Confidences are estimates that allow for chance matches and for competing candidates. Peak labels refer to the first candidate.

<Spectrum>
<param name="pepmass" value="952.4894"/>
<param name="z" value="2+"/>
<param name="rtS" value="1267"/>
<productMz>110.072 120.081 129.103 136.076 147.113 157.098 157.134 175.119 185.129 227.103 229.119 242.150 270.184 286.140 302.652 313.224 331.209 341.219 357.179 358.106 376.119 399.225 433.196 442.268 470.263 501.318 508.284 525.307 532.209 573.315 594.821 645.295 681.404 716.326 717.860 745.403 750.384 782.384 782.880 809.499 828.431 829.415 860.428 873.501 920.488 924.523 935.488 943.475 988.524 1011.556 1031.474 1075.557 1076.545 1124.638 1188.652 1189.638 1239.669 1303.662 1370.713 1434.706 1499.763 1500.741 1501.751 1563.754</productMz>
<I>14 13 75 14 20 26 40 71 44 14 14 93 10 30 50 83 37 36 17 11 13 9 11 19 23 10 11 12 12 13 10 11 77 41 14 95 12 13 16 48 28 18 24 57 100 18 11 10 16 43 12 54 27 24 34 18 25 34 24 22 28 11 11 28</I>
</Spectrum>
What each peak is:
ion	m/z
parent-CH4SO++	920.488
y7	745.403
b3	242.150
a4	313.224
y7-CH4SO	681.404
internal GV-CO	129.103
y1	175.119
y8	873.501
y10	1075.557
y8-CH4SO	809.499
b2	185.129
y10-CH4SO	1011.556
b7	716.326
a2	157.134
y3	331.209
b4	341.219
y11	1188.652
y12	1303.662
internal GVE	286.140
y14-CH4SO	1499.763
y16-CH4SO++	828.431
y14	1563.754
internal GV	157.098
y12-CH4SO	1239.669
y13-CH4SO	1370.713
y16++	860.428
y11-CH4SO	1124.638
b5	470.263
y13	1434.706
a5	442.268
b8	829.415
y9-CH4SO	924.523
y9	988.524
y14++ isotope	782.880
y13++	717.860
internal VE	229.119
internal EMD	376.119
y14++	782.384
b10	1031.474
y14-CH4SO++	750.384
internal EMD-H2O	358.106
parent-H2O++	943.475
y5	501.318
y11++	594.821
internal LGV	270.184
internal LGVE	399.225
Proposed peptide: ALGVEMDLSDKPM[Oxidation]GLGVR
Confidence in the match: 99%
PTMs: oxidation on M13; From protein: Glutaredoxin-dependent peroxiredoxin (LOC100844889, I1HY81); Protein positions: 175-192; Species: Brachypodium distachyon; Order taken from the database: A1-L2, P12-M13, G14-L15, G16-V17

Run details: Sample organism: Brachypodium distachyon. Recorded for this sample: material: leaf; health: healthy; extract: co-immunoprecipitation eluate, in-gel trypsin digest. Peptides were produced with trypsin as the protease. For these measurements the instrument was Q Exactive HF and fragmentation was done by HCD.